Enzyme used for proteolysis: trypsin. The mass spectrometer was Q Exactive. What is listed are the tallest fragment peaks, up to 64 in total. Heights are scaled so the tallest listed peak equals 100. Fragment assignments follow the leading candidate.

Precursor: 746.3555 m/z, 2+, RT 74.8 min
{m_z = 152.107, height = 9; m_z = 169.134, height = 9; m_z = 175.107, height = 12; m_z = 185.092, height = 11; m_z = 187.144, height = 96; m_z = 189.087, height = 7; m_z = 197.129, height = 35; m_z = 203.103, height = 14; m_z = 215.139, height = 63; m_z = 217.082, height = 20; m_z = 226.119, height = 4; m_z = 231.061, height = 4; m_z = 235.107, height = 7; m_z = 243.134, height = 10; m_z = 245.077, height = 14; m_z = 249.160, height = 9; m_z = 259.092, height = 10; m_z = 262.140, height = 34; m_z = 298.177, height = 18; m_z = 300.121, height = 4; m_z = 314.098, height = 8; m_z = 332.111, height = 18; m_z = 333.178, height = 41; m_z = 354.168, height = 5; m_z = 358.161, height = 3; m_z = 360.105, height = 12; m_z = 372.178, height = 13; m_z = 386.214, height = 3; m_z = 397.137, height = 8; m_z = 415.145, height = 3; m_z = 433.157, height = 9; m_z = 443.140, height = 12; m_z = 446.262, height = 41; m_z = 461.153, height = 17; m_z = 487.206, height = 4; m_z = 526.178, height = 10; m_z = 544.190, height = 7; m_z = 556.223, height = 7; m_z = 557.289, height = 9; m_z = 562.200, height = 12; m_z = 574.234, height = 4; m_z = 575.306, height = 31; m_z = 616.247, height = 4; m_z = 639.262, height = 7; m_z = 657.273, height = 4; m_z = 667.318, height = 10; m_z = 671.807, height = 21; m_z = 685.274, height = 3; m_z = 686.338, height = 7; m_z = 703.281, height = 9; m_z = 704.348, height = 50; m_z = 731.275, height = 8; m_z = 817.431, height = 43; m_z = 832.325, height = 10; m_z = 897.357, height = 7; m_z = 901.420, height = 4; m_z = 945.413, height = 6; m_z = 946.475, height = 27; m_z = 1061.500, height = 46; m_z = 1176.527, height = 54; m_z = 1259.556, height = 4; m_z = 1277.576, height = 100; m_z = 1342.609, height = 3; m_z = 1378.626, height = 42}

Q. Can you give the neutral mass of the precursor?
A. Subtract 1.00728 from the m/z and multiply the result by 2: 1490.696 Da.

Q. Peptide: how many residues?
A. Residue count: 13.

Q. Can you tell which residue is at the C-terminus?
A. That is lysine (K).

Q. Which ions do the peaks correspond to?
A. 262.140 is y2+; 333.178 is y3+; 446.262 is y4+; 575.306 is y5+; 704.348 is y6+; 817.431 is y7+; 946.475 is y8+; 1061.500 is y9+; 1176.527 is y10+; 1277.576 is y11+; 1378.626 is y12+; 215.139 is b2+; 557.289 is y5-H2O+; 686.338 is y6-H2O+; 1259.556 is y11-H2O+; 197.129 is b2-H2O+; 298.177 is b3-H2O+; 657.273 is b6-H2O+; 187.144 is a2+; 175.107 is int TT-CO; 185.092 is int TT-H2O; 189.087 is int TD-CO; 203.103 is int TT; 217.082 is int TD; 231.061 is int DD; 243.134 is int EI; 245.077 is int DE; 259.092 is int EE; 314.098 is int TDD-H2O; 332.111 is int TDD; 354.168 is int EIE-H2O; 358.161 is int DEI; 360.105 is int DDE; 372.178 is int EIE; 433.157 is int TTDD; 461.153 is int TDDE; 487.206 is int DEIE

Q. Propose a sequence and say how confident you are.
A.
1. ITTDDEIEELADK (99%)

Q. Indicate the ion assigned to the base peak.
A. m/z 1277.576 is y11+: the last 11 residues (TDDEIEELADK), charge 1+.

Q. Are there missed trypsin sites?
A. None were missed.

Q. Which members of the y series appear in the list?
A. y2, y3, y4, y5, y6, y7, y8, y9, y10, y11 and y12.